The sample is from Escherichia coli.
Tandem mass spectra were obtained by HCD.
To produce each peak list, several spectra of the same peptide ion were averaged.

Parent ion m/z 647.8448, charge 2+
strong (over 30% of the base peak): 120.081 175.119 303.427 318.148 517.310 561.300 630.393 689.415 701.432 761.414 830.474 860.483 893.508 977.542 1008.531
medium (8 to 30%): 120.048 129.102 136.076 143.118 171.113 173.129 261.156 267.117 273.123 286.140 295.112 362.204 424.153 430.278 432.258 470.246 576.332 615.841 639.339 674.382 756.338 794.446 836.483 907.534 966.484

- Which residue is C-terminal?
  Arginine, R.

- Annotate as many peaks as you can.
  120.081 → Imm-F
143.118 → a2+
171.113 → b2+
175.119 → y1+
267.117 → int(M[Oxidation]F-CO)
295.112 → int(M[Oxidation]F)
318.148 → b3+
424.153 → int(M[Oxidation]FE)
430.278 → y4+
517.310 → y5+
615.841 → precursor-CH4SO++
630.393 → y6+
701.432 → y7+
830.474 → y8+
977.542 → y9+

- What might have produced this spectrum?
  - GLM[Oxidation]FEALSAAIR: 99%

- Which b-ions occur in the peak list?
  b2 and b3.

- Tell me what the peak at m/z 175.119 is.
  The signal at m/z 175.119 corresponds to y1+, namely the last residue (R), charge 1+.